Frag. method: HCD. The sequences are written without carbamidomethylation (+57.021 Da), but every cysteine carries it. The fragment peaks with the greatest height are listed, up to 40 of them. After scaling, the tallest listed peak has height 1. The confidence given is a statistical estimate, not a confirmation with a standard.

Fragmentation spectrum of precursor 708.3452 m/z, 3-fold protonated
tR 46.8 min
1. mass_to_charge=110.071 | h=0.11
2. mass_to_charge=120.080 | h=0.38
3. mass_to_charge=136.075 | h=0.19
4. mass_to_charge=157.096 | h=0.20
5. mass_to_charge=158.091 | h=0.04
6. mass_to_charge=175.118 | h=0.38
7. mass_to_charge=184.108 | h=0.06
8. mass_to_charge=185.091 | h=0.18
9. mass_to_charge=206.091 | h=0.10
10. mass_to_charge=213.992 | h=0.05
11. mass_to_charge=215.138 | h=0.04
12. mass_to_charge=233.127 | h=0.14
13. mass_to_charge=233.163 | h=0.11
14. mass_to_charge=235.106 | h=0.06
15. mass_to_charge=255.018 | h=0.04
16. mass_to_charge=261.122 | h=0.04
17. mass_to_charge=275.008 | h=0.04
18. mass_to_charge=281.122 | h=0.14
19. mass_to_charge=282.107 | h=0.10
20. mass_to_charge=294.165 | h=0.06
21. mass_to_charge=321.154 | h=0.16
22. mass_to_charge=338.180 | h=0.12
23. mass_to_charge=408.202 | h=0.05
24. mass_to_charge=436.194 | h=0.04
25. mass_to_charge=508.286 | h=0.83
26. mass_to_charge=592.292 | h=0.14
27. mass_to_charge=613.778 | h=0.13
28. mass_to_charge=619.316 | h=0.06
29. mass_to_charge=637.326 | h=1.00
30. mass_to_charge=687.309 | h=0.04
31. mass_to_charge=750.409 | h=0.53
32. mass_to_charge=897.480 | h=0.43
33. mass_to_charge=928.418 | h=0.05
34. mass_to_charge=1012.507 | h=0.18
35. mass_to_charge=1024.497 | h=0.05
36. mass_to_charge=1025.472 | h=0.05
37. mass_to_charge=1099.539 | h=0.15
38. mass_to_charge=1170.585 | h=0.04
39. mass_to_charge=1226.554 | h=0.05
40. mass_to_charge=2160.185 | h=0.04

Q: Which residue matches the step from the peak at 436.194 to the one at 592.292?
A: Measured gap 156.098 versus residue mass 156.101: a match to arginine (R).

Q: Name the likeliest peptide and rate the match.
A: SPNHRPYTASDFIEGIYR, confident, 99%

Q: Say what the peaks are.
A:
110.071 → imm. H
120.080 → imm. F
136.075 → imm. Y
157.096 → a2
158.091 → y1-NH3
175.118 → y1
185.091 → b2
233.127 → internal PY-CO
261.122 → internal PY
281.122 → b3-H2O
282.107 → b3-NH3
294.165 → internal HR
321.154 → y2-NH3
338.180 → y2
436.194 → b4
508.286 → y4
592.292 → b5
613.778 → b11++
619.316 → y5-H2O
637.326 → y5
687.309 → b12++
750.409 → y6
897.480 → y7
1012.507 → y8
1024.497 → b9
1099.539 → y9
1170.585 → y10
1226.554 → b11

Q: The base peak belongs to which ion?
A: m/z 637.326, ion y5, the last 5 residues (EGIYR), charge 1+.